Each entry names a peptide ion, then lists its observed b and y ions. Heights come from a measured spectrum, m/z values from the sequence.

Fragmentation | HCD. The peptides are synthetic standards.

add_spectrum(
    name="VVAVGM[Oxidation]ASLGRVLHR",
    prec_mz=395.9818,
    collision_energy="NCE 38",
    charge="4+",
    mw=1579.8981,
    mz=np.array([175.12, 199.14, 270.18, 312.18, 369.23, 425.26, 425.77, 426.27, 469.29, 504.81, 524.33, 578.32, 606.84]),
    intensity=np.array([9999, 2856, 1039, 1428, 1817, 1299, 2727, 2337, 3506, 5322, 1428, 390, 1299]),
    label=["y1", "b2", "b3", "y2", "y6²⁺", "y3", "y7²⁺", "b5", "y8²⁺", "y9²⁺", "y4", "y10²⁺", "y11²⁺"]
)

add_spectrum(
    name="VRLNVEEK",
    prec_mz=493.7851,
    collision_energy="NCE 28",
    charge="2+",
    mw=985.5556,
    mz=np.array([147.11, 256.18, 276.16, 356.21, 405.20, 483.30, 504.27, 582.37, 711.41, 731.39, 840.46]),
    intensity=np.array([4899, 300, 3899, 300, 300, 1000, 300, 2300, 9999, 700, 5898]),
    label=["y1", "b2", "y2", "b6²⁺", "y3", "b4", "y4", "b5", "b6", "y6", "b7"]
)

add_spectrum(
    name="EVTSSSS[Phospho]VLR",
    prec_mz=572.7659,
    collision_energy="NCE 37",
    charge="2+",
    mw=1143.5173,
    mz=np.array([175.12, 229.12, 288.20, 387.27, 728.33, 815.37, 916.41]),
    intensity=np.array([9999, 4799, 3300, 2600, 2199, 2099, 1300]),
    label=["y1", "b2", "y2", "y3", "y6", "y7", "y8"]
)

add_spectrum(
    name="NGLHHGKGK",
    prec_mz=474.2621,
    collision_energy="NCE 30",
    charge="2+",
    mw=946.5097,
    mz=np.array([147.11, 172.07, 204.13, 285.16, 332.19, 332.23, 372.70, 388.73, 389.25, 401.21, 417.24, 422.21, 526.31, 559.27, 616.30, 663.37, 744.39, 776.45, 833.47]),
    intensity=np.array([4499, 6801, 6699, 4099, 6098, 1000, 300, 2500, 5800, 900, 5000, 5200, 9999, 2199, 1600, 9999, 1899, 1200, 300]),
    label=["y1", "b2", "y2", "b3", "y6²⁺", "y3", "b7²⁺", "y7²⁺", "y4", "b8²⁺", "y8²⁺", "b4", "y5", "b5", "b6", "y6", "b7", "y7", "y8"]
)

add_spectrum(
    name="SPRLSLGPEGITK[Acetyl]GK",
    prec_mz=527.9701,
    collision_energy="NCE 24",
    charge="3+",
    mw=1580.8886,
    mz=np.array([147.11, 204.13, 294.69, 323.20, 356.21, 374.24, 404.74, 436.25, 454.28, 464.76, 469.26, 475.29, 497.77, 521.30, 541.31, 554.31, 588.37, 604.84, 645.39, 654.39, 699.41, 711.41, 774.44, 871.49, 928.51, 937.51, 994.53]),
    intensity=np.array([200, 500, 300, 200, 800, 800, 1500, 9999, 300, 3300, 3200, 4299, 2300, 300, 900, 800, 1400, 400, 7699, 4099, 200, 9101, 1999, 1000, 600, 700, 1400]),
    label=["y1", "y2", "y5²⁺", "y6²⁺", "b7²⁺", "y3", "b8²⁺", "y8²⁺", "b4", "y9²⁺", "b9²⁺", "y4", "b10²⁺", "y10²⁺", "b5", "b11²⁺", "y5", "b12²⁺", "y6", "b6", "y13²⁺", "b7", "y7", "y8", "y9", "b9", "b10"]
)

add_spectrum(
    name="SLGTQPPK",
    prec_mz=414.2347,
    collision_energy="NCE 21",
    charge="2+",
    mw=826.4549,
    mz=np.array([201.12, 244.17, 258.14, 341.22, 370.72, 469.28, 487.25, 570.32, 627.35]),
    intensity=np.array([3401, 100, 200, 1400, 500, 100, 100, 300, 9999]),
    label=["b2", "y2", "b3", "y3", "y7²⁺", "y4", "b5", "y5", "y6"]
)

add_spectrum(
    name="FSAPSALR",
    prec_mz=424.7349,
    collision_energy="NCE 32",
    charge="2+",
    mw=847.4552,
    mz=np.array([175.12, 235.11, 272.17, 288.20, 307.68, 359.24, 446.27, 543.32, 614.36, 701.39]),
    intensity=np.array([1100, 1300, 4099, 200, 200, 600, 3000, 9999, 4699, 4899]),
    label=["y1", "b2", "y5²⁺", "y2", "y6²⁺", "y3", "y4", "y5", "y6", "y7"]
)

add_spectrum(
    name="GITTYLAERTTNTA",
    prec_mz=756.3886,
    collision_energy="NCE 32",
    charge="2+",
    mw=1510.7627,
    mz=np.array([171.11, 191.10, 272.16, 663.34, 792.38, 863.42, 976.51, 1005.54, 1106.58, 1139.57, 1207.63, 1240.62]),
    intensity=np.array([2500, 1250, 1666, 2084, 2917, 8749, 9999, 833, 833, 5000, 833, 2917]),
    label=["b2", "y2", "b3", "y6", "y7", "y8", "y9", "b9", "b10", "y10", "b11", "y11"]
)

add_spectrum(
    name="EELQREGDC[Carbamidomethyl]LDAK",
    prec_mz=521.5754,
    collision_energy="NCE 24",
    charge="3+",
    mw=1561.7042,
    mz=np.array([147.11, 218.15, 259.09, 303.65, 333.18, 361.16, 389.67, 446.26, 532.25, 596.27, 606.29, 652.82, 673.29, 717.34, 721.32, 778.34, 907.38]),
    intensity=np.array([400, 2300, 800, 500, 800, 300, 200, 1000, 9999, 9198, 1899, 7597, 100, 700, 1000, 1200, 400]),
    label=["y1", "y2", "b2", "y5²⁺", "y3", "y6²⁺", "y7²⁺", "y4", "y9²⁺", "y10²⁺", "y5", "y11²⁺", "b11²⁺", "y12²⁺", "y6", "y7", "y8"]
)

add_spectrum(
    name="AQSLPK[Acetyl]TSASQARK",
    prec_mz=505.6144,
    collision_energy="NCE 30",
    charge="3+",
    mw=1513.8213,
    mz=np.array([200.10, 287.14, 295.17, 374.21, 424.73, 502.31, 509.79, 558.31, 589.34, 614.85, 658.37, 660.38, 747.41, 848.46, 1018.56, 1115.62]),
    intensity=np.array([1400, 400, 100, 100, 100, 100, 200, 9999, 400, 1000, 2700, 300, 600, 900, 200, 700]),
    label=["b2", "b3", "y5²⁺", "y7²⁺", "y8²⁺", "y4", "y9²⁺", "y10²⁺", "y5", "y11²⁺", "y12²⁺", "y6", "y7", "y8", "y9", "y10"]
)

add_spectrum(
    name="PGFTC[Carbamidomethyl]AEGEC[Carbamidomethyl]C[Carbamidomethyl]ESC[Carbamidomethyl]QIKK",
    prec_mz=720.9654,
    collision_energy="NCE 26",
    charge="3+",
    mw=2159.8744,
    mz=np.array([147.11, 155.08, 275.21, 302.15, 382.21, 403.20, 526.75, 563.23, 606.76, 634.27, 676.38, 699.79, 763.31, 763.41, 764.32, 799.83, 820.33, 879.85, 892.46, 930.37, 949.37, 1003.91, 1032.42, 1052.49, 1109.40, 1212.52]),
    intensity=np.array([2500, 3889, 1944, 2778, 1666, 1666, 555, 1944, 3610, 1944, 555, 3056, 2500, 1944, 3610, 3889, 833, 6664, 2221, 7499, 3332, 3610, 9999, 2500, 833, 833]),
    label=["y1", "b2", "y2", "b3", "y6²⁺", "b4", "y8²⁺", "b5", "y9²⁺", "b6", "y5", "y11²⁺", "b7", "y6", "y12²⁺", "y13²⁺", "b8", "y14²⁺", "y7", "y15²⁺", "b9", "y16²⁺", "y17²⁺", "y8", "b10", "y9"]
)

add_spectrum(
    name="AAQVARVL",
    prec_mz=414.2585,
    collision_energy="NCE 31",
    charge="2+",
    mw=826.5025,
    mz=np.array([132.10, 143.08, 231.17, 271.14, 299.18, 370.21, 387.27, 441.25, 458.31, 557.38, 597.35, 685.44, 756.47]),
    intensity=np.array([800, 2400, 400, 1500, 400, 200, 1100, 200, 7597, 9999, 200, 5497, 400]),
    label=["y1", "b2", "y2", "b3", "b6²⁺", "b4", "y3", "b5", "y4", "y5", "b6", "y6", "y7"]
)

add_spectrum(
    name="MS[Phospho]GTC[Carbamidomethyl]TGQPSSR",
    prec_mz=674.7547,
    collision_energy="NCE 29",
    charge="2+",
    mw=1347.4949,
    mz=np.array([175.12, 262.15, 299.05, 349.18, 446.24, 446.70, 457.12, 497.22, 574.29, 631.32, 732.36, 892.39, 903.27, 993.44, 1050.46, 1217.46]),
    intensity=np.array([300, 400, 400, 400, 9999, 700, 200, 200, 800, 4199, 3501, 2600, 200, 800, 900, 100]),
    label=["y1", "y2", "b2", "y3", "y4", "y8²⁺", "b4", "y9²⁺", "y5", "y6", "y7", "y8", "b8", "y9", "y10", "y11"]
)

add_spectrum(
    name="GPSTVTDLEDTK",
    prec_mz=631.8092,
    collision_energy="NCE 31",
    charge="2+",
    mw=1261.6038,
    mz=np.array([147.11, 155.08, 242.11, 248.16, 343.16, 363.19, 442.23, 492.23, 543.28, 603.30, 605.31, 720.34, 821.39, 920.46, 1021.50, 1108.54]),
    intensity=np.array([3501, 3100, 1800, 2500, 900, 1200, 300, 1100, 300, 900, 2199, 1999, 9999, 4399, 3300, 3999]),
    label=["y1", "b2", "b3", "y2", "b4", "y3", "b5", "y4", "b6", "y11²⁺", "y5", "y6", "y7", "y8", "y9", "y10"]
)